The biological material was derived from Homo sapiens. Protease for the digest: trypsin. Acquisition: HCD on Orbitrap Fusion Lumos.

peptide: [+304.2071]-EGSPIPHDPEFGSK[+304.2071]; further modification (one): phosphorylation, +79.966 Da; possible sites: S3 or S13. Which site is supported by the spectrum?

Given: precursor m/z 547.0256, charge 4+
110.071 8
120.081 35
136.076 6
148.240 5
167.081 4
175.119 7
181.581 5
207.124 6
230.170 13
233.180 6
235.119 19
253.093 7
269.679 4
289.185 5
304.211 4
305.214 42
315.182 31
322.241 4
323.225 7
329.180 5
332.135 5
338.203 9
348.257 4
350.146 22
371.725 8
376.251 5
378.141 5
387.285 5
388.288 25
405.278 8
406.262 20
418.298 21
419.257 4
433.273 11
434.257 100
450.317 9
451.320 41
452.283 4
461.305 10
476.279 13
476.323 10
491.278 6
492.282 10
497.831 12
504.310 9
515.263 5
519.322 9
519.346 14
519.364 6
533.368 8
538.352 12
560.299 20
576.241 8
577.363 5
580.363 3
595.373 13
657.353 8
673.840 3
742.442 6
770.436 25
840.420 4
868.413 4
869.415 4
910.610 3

Modified at S3: [+304.2071]-EGS[+79.9663]PIPHDPEFGSK[+304.2071]. Placement on S3 fits y4²⁺ at 371.725, y2 at 538.352 and y3 at 595.373; placement on S13 does not.

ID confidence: 99%
Annotated peaks: 434.26 b1, 305.21 tag ion, 451.32 y1, 120.08 F immonium, 770.44 b5-H3PO4, 350.15 int PHD, 560.30 b3-H3PO4, 406.26 a1, 235.12 int PH, 595.37 y3, 538.35 y2, 110.07 H immonium, 657.35 b4-H3PO4, 576.24 int PHDPE, 371.73 y4²⁺, 253.09 int HD, 742.44 y4, 207.12 int PH-CO, 491.28 b2, 577.36 y3-H2O, 289.19 y3-H2O²⁺, 378.14 int S[+79.9663]PI, 840.42 a5, 269.68 y2²⁺, 869.42 b5+i, 868.41 b5